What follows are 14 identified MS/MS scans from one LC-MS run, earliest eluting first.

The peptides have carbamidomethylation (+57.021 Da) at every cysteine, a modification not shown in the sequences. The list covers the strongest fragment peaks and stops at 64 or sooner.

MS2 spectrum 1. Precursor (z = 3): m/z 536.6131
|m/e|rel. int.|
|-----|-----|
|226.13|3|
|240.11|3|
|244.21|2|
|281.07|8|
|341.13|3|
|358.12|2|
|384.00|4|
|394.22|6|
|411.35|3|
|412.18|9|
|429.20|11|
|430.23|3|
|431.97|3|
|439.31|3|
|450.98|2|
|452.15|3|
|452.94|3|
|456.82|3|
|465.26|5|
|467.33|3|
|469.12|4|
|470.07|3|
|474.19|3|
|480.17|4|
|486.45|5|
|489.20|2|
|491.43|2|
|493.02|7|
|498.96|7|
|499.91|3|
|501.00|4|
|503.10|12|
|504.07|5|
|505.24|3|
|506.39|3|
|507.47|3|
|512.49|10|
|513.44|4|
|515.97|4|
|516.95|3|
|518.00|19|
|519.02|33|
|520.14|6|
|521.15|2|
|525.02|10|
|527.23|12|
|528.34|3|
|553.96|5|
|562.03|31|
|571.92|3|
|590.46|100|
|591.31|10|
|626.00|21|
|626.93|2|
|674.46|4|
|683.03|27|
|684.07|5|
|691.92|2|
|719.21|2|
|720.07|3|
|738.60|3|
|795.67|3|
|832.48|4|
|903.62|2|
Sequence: GGENAGPSTAAPAPVRR
Chance of being right: 99%
Could also be: -
Explained peaks:
226.13: b3-H2O
244.21: b3
358.12: b4
412.18: b5-NH3 or y3-H2O
429.20: b5
518.00: y16 3+
527.23: y4
528.34: y4 isotope
562.03: y11 2+
590.46: y12 2+
626.00: y13 2+
683.03: y14 2+

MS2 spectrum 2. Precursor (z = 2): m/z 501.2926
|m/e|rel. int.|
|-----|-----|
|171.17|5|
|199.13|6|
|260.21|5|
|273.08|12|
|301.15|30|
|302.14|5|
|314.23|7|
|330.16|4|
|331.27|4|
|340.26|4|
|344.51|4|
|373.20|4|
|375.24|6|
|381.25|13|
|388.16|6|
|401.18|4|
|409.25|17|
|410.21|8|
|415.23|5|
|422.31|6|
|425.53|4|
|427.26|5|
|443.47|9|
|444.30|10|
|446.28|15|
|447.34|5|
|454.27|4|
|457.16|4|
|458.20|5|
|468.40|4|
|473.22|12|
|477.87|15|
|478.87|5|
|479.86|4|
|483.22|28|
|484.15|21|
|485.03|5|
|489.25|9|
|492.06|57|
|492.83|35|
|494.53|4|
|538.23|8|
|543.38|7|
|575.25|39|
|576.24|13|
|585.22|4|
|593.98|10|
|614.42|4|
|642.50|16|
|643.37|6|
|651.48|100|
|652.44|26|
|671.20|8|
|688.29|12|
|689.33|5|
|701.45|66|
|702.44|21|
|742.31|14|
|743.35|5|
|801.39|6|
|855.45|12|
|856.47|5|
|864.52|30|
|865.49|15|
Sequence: HYSAVLALK
Chance of being right: 99%
Could also be: -
Explained peaks:
260.21: y2
273.08: a2
301.15: b2
314.23: y3-NH3
331.27: y3
388.16: b3
427.26: y4-NH3
444.30: y4
492.06: p-H2O 2+
543.38: y5
614.42: y6
701.45: y7
702.44: y7 isotope
742.31: b7
743.35: b7 isotope
855.45: b8
856.47: b8 isotope
864.52: y8
865.49: y8 isotope

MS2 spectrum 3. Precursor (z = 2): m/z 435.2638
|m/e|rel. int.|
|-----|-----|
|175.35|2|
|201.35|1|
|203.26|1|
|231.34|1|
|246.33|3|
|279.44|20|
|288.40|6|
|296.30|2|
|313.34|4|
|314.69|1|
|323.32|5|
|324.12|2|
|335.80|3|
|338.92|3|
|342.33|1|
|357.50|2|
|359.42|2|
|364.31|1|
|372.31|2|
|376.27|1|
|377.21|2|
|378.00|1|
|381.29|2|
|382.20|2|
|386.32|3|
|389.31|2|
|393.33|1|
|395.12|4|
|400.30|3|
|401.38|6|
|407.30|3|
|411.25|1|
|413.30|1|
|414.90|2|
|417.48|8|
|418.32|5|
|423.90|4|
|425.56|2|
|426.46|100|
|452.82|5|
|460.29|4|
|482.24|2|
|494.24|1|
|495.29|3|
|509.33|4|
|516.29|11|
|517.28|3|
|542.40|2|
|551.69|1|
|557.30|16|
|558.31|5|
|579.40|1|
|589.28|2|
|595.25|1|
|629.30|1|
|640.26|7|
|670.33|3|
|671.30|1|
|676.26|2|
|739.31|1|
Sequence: QALPTLAR
Chance of being right: 99%
Could also be: -
Explained peaks:
246.33: y2
279.44: y5 2+
296.30: b3-NH3
313.34: b3
335.80: y6 2+
359.42: y3
426.46: p-H2O 2+
460.29: y4
557.30: y5
558.31: y5 isotope
670.33: y6
671.30: y6 isotope

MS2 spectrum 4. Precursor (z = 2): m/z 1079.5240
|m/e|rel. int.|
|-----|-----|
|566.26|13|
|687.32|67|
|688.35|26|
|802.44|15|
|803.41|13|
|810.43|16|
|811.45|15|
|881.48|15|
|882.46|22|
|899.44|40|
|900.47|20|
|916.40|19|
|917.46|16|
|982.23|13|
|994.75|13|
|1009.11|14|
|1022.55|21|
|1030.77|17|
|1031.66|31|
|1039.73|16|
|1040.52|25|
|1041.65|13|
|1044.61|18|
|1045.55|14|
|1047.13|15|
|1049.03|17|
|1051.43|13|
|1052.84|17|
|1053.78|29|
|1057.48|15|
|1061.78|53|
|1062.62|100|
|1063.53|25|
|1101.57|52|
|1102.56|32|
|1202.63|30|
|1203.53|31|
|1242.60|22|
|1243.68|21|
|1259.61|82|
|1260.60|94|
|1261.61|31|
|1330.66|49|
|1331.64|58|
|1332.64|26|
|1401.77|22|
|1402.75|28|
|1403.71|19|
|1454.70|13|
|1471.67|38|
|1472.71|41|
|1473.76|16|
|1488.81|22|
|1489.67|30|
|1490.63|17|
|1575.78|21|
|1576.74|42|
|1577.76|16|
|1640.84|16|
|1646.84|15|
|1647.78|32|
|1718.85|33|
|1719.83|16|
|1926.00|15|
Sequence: VANGVAASSAAGTGQNDPAGDISK
Chance of being right: 99%
Could also be: -
Explained peaks:
566.26: b7-NH3
687.32: y7
688.35: y7 isotope
802.44: y8
810.43: b10-H2O
881.48: b11-H2O
882.46: b11-NH3
899.44: b11
900.47: b11 isotope
916.40: y9
994.75: y22 2+
1040.52: b13-NH3
1041.65: b13-NH3 isotope
1044.61: y10
1045.55: y10 isotope
1057.48: b13
1101.57: y11
1102.56: y11 isotope
1202.63: y12
1242.60: b15
1243.68: b15 isotope
1259.61: y13
1330.66: y14
1401.77: y15
1454.70: b17-NH3
1471.67: b17
1472.71: b17 isotope
1488.81: y16
1575.78: y17
1646.84: y18

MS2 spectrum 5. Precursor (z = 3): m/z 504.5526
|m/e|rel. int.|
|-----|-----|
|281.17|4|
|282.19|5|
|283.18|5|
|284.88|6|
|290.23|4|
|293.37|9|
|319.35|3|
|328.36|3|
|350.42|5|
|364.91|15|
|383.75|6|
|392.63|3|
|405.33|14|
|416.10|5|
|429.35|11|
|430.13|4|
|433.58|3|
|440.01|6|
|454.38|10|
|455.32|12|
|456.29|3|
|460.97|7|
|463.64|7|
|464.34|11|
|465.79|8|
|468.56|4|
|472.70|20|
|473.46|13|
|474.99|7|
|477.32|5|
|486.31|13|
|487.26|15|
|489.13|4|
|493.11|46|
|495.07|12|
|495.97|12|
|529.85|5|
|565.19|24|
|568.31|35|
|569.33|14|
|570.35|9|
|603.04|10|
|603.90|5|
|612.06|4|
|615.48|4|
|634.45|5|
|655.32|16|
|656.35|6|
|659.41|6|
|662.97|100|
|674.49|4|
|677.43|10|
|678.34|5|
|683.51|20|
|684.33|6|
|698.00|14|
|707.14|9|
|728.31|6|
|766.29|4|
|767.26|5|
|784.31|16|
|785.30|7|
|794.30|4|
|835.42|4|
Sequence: HM(ox)LGLCESNFCK
Chance of being right: 99%
Could also be: -
Explained peaks:
364.91: b6 2+
429.35: b7 2+
454.38: y3
455.32: b4
456.29: b4 isotope
472.70: y7 2+ or b8 2+
568.31: y4 or b5
655.32: y5
656.35: y5 isotope
683.51: b11 2+
728.31: b6
784.31: y6
785.30: y6 isotope

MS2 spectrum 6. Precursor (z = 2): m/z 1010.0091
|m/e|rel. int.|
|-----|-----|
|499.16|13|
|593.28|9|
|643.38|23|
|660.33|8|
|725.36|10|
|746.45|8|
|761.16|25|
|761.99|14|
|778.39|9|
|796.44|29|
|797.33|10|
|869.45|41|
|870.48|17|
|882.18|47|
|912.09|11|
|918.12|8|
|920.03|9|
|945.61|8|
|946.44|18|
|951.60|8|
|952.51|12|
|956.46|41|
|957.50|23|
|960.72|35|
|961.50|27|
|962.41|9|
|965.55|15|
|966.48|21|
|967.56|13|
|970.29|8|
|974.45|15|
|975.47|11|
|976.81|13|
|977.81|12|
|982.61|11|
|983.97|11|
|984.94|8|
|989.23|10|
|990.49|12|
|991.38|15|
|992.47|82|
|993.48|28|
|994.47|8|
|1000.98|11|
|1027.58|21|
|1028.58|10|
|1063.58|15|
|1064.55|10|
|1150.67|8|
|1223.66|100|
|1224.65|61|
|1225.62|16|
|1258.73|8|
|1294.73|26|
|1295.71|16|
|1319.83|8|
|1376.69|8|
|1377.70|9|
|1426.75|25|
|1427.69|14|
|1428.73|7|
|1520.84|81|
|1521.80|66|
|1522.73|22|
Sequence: VPSGSAPEAPVASPEPTAAQR
Chance of being right: 90%
Could also be: -
Explained peaks:
499.16: b6
643.38: y6
725.36: b8
761.16: y15 2+
778.39: b9-H2O
796.44: b9
797.33: b9 isotope
869.45: y8
870.48: y8 isotope
912.09: y19 2+
951.60: y20-H2O 2+
956.46: y9
957.50: y9 isotope
960.72: y20 2+
974.45: b11-H2O
975.47: b11-H2O isotope
992.47: b11
993.48: b11 isotope
1000.98: p-H2O 2+
1027.58: y10
1028.58: y10 isotope
1063.58: b12
1064.55: b12 isotope
1150.67: b13
1223.66: y12
1224.65: y12 isotope
1294.73: y13
1295.71: y13 isotope
1376.69: b15
1377.70: b15 isotope
1520.84: y15
1521.80: y15 isotope

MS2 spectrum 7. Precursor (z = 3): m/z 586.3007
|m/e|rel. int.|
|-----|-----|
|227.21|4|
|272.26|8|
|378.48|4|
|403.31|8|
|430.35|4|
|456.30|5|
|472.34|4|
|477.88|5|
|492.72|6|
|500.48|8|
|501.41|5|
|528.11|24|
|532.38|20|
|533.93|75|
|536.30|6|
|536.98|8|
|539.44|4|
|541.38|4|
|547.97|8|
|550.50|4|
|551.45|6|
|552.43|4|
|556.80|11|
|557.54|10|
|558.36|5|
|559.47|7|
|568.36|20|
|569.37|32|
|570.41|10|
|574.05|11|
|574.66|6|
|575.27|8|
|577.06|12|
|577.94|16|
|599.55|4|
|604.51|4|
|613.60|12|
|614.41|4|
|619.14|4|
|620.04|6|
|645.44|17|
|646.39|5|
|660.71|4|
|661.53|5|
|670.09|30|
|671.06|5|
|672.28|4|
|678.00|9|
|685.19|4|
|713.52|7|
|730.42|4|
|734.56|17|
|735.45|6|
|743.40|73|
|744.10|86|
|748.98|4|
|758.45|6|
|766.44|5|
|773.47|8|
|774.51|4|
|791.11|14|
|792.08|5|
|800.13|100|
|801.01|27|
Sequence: SAIFTHTPEQLEAANK
Chance of being right: 99%
Could also be: -
Explained peaks:
272.26: b3
403.31: y4
500.48: y9 2+
532.38: y5
533.93: y14 3+
556.80: b10 2+
613.60: b11 2+
645.44: y6
646.39: y6 isotope
670.09: y12 2+
678.00: b12 2+
734.56: y13-H2O 2+
743.40: y13 2+
748.98: b14 2+
758.45: b7
773.47: y7
774.51: y7 isotope
791.11: y14-H2O 2+
800.13: y14 2+

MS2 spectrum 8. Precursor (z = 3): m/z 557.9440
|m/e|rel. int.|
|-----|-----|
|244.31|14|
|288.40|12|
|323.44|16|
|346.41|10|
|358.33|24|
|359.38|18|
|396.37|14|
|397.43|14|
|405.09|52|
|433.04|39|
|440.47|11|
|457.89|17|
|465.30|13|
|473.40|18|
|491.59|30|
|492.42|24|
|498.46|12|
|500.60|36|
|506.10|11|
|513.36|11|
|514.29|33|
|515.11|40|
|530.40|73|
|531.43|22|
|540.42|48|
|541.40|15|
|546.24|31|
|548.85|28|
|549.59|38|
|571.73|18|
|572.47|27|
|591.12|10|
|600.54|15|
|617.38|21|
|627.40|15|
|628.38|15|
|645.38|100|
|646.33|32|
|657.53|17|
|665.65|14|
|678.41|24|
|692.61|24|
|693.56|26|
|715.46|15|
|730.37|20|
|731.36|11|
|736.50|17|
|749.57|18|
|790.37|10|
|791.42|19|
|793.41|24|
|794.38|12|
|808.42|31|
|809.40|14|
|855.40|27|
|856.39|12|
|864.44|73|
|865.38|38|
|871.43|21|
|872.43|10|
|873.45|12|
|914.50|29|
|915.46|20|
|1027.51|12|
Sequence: KVTYWDAYDGNAIR
Chance of being right: 99%
Could also be: -
Explained peaks:
288.40: y2
323.44: y6 2+
397.43: b6 2+
405.09: y7 2+
433.04: b7 2+
440.47: y8 2+
473.40: y4
513.36: y5-NH3
514.29: b8 2+
530.40: y5
531.43: y5 isotope
571.73: b9 2+
600.54: b10 2+
627.40: y6-H2O
628.38: y6-NH3
645.38: y6
646.33: y6 isotope
657.53: b11 2+
678.41: b5
749.57: b13 2+
791.42: y7-NH3
793.41: b6
794.38: b6 isotope
808.42: y7
809.40: y7 isotope
864.44: b7
865.38: b7 isotope
1027.51: b8

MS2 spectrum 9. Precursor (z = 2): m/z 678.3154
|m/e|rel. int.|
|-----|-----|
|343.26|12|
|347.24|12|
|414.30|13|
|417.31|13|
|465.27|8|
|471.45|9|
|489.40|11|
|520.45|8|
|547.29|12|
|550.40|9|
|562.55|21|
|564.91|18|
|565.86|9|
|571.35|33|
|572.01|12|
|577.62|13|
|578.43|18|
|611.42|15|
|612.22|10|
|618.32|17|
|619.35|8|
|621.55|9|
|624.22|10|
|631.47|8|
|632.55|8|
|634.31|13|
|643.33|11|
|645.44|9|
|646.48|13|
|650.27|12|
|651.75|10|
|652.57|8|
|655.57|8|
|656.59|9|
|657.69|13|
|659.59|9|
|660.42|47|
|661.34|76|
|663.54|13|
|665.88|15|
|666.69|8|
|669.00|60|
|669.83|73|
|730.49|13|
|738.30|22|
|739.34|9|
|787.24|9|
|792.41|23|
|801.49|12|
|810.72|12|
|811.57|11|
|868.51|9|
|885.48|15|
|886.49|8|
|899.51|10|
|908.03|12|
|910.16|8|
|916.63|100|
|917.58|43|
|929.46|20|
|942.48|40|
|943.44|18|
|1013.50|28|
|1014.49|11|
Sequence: DVQAGFNTDFNK
Chance of being right: 99%
Could also be: -
Explained peaks:
343.26: b3
414.30: b4
571.35: y10 2+
618.32: b6
619.35: b6 isotope
624.22: y5
669.00: p-H2O 2+
738.30: y6
739.34: y6 isotope
885.48: y7
886.49: y7 isotope
942.48: y8
943.44: y8 isotope
1013.50: y9
1014.49: y9 isotope

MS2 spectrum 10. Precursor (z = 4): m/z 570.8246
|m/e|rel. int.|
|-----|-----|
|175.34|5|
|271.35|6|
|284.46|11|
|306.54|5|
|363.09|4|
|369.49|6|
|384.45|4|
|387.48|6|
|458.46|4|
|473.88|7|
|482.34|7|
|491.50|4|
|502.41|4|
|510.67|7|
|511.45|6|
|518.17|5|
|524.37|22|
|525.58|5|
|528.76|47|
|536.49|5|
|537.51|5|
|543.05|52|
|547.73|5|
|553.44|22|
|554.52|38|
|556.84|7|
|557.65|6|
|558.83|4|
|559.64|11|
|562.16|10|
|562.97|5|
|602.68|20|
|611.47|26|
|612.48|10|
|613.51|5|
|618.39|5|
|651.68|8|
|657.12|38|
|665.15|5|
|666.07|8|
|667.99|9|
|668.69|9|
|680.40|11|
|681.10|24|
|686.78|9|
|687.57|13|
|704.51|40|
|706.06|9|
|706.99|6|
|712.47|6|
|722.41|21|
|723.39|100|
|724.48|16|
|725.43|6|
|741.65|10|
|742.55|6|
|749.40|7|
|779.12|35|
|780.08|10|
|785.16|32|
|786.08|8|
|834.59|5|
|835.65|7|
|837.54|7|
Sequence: LGAAYHVPHGLANAALISHVIR
Chance of being right: 99%
Could also be: -
Explained peaks:
175.34: y1
387.48: y3
524.37: y4
602.68: y17 3+
611.47: y5
612.48: y5 isotope
651.68: b13 2+
657.12: y18 3+
667.99: y13 2+
686.78: b14 2+
704.51: y20 3+
712.47: b7
722.41: b15 2+
723.39: y21 3+
779.12: b16 2+
785.16: y15 2+
834.59: y16 2+
835.65: b17 2+
837.54: y7

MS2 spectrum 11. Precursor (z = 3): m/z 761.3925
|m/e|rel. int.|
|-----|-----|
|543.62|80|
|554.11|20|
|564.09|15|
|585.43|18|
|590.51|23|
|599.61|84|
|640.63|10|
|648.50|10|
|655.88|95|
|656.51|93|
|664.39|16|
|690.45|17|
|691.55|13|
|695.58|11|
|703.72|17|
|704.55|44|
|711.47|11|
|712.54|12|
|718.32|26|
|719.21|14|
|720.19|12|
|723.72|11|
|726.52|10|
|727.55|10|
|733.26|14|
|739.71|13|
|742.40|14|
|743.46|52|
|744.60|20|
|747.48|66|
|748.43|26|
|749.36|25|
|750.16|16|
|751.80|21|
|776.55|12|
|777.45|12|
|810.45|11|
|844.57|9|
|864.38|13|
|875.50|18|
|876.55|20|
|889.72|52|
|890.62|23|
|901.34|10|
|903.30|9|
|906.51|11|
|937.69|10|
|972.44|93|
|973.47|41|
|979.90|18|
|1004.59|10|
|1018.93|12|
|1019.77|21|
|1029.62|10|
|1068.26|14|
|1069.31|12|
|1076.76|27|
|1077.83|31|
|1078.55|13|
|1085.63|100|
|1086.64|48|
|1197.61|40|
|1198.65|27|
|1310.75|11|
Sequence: VRDYFYGAPGAPLQPATMTVK
Chance of being right: 99%
Could also be: -
Explained peaks:
543.62: y10 2+
564.09: b10 2+
599.61: b11 2+
655.88: y13 2+
704.55: b13 2+
747.48: y7
748.43: y7 isotope
844.57: b6
875.50: y8
901.34: b7
903.30: b17 2+
972.44: b8
973.47: b8 isotope
1018.93: b19 2+
1085.63: y10
1086.64: y10 isotope
1197.61: b11
1198.65: b11 isotope
1310.75: y13

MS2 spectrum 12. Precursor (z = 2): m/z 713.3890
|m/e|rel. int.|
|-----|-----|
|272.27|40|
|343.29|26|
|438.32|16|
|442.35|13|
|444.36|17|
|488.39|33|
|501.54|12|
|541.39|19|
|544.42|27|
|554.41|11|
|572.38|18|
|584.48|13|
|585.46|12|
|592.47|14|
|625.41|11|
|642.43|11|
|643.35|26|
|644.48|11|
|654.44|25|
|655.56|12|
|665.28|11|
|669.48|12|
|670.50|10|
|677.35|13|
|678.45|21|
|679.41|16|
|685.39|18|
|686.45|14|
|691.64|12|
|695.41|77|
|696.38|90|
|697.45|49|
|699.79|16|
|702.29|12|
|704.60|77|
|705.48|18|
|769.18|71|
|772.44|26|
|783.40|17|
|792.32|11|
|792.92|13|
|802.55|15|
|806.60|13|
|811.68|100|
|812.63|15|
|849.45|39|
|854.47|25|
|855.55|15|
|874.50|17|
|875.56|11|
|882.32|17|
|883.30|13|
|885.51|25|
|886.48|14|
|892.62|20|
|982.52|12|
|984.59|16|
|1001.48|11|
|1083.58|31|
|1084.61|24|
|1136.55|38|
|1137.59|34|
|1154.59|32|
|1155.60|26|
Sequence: DAALAVLEAQTAPR
Chance of being right: 99%
Could also be: -
Explained peaks:
272.27: y2
343.29: y3
442.35: b5
444.36: y4
541.39: b6
572.38: y5
625.41: y6-H2O
643.35: y6
644.48: y6 isotope
654.44: b7
655.56: b7 isotope
704.60: p-H2O 2+
772.44: y7
783.40: b8
854.47: b9
855.55: b9 isotope
885.51: y8
886.48: y8 isotope
982.52: b10
984.59: y9
1083.58: b11
1084.61: b11 isotope
1136.55: b12-H2O
1137.59: b12-H2O isotope
1154.59: b12
1155.60: b12 isotope

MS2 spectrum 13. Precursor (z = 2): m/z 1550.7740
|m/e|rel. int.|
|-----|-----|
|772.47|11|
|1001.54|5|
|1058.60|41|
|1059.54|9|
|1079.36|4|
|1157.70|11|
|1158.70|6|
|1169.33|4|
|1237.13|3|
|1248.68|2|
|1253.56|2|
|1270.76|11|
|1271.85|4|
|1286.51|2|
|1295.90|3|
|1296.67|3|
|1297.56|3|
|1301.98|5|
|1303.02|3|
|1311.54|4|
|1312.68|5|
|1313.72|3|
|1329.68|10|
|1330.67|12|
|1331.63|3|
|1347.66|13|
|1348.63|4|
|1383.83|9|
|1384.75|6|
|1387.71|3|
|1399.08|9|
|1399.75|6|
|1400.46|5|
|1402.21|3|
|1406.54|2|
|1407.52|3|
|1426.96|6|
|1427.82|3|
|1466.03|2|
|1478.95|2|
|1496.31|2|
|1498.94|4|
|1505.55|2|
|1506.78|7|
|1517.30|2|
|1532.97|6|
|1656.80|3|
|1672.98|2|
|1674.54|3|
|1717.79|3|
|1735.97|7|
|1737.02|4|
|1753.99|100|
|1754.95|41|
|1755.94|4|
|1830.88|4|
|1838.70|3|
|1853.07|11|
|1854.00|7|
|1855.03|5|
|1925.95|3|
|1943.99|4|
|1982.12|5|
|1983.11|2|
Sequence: GNVQMGVTATCEVPTGDILVGGGDGSLQVLR
Chance of being right: 90%
Could also be: -
Explained peaks:
772.47: y7
1001.54: y10
1058.60: y11
1059.54: y11 isotope
1157.70: y12
1158.70: y12 isotope
1248.68: b12
1270.76: y13
1271.85: y13 isotope
1329.68: b13-H2O
1330.67: b13-NH3
1331.63: b13-NH3 isotope
1347.66: b13
1348.63: b13 isotope
1383.83: y14
1384.75: y14 isotope
1498.94: y15
1717.79: b17
1735.97: y18-H2O
1753.99: y18
1754.95: y18 isotope
1830.88: b18
1853.07: y19
1854.00: y19 isotope
1925.95: b19-H2O
1943.99: b19
1982.12: y20
1983.11: y20 isotope

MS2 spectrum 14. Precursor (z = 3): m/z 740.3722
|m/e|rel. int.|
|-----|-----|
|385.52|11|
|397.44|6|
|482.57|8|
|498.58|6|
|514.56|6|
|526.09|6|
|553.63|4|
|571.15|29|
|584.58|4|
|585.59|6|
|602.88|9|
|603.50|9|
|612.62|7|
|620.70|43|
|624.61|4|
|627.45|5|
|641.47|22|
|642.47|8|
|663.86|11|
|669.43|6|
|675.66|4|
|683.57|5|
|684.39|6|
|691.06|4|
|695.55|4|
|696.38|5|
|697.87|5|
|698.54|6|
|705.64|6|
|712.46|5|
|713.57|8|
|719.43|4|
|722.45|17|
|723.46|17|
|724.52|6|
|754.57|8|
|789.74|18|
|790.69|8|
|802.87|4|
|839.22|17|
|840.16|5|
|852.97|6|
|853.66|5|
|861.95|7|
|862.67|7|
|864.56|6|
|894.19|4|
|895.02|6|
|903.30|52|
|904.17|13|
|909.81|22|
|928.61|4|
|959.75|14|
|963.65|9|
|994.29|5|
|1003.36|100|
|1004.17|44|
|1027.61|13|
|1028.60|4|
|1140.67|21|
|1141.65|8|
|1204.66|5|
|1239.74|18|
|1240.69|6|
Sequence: DVSIQVVELMDHVLSTYDR
Chance of being right: 99%
Could also be: -
Explained peaks:
397.44: b4-H2O
553.63: y9 2+
641.47: y5
713.57: a7
723.46: b7-H2O
754.57: y6
789.74: y13 2+
839.22: y14 2+
903.30: y15 2+
959.75: y16 2+
1003.36: y17 2+

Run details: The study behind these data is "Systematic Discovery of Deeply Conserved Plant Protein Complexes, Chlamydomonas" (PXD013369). The sample was obtained from Chlamydomonas reinhardtii. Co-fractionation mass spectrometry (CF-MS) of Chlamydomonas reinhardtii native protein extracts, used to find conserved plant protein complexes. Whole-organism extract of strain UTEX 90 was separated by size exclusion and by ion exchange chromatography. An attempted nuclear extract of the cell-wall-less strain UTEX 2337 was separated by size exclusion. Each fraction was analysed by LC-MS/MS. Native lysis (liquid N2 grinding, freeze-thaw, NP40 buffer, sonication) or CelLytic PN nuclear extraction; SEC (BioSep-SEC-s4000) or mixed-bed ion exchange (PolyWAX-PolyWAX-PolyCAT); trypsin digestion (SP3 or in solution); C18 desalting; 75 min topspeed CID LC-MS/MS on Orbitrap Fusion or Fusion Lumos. Recorded for this sample: run type: fraction series; material: whole cells; fraction: 50. Proteolytic enzyme: trypsin. Precursor fragmentation: CID. Low-resolution MS/MS; allow 0.5 m/z on fragment masses.